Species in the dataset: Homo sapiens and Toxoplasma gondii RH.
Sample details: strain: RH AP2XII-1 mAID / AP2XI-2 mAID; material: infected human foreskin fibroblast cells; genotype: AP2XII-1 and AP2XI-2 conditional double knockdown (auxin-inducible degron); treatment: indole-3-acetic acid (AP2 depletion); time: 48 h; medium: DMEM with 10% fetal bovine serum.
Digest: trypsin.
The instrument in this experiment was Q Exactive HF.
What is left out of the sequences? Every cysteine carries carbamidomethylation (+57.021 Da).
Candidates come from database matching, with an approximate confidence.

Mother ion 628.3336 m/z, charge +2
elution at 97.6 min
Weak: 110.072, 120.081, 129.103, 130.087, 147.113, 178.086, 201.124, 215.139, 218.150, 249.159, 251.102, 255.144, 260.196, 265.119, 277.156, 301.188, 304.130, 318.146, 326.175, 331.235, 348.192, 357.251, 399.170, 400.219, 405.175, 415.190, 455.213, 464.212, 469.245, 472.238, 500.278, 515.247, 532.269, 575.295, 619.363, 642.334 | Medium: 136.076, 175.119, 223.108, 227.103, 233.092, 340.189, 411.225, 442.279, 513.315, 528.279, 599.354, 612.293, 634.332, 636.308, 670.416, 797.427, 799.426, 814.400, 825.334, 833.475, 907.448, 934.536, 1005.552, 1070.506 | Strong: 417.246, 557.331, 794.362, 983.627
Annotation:
| m/z | ion |
|---|---|
| 147.11 | y1 |
| 218.15 | y2 |
| 331.24 | y3 |
| 557.33 | y5 |
| 670.42 | y6 |
| 833.48 | y7 |
| 417.25 | y7²⁺ |
| 934.54 | y8 |
| 1005.55 | y9 |
| 251.10 | b2 |
| 129.10 | y1-H2O |
| 130.09 | y1-NH3 |
| 201.12 | y2-NH3 |
| 233.09 | b2-H2O |
| 304.13 | b3-H2O |
| 405.18 | b4-H2O |
| 223.11 | a2 |
| 340.19 | int(LPE) |
| 411.23 | int(PEIA) |
| 136.08 | imm. Y |
Proposed peptide: YSATYLPEIAK, probability 0.99
Modified residues: none
Formula: C59H90N12O18
Precursor error: +2.4 ppm
Share of listed intensity explained: 41%
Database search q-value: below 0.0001
Species: Toxoplasma gondii
Residues the ladder does not order: Y1-S2, P7-E8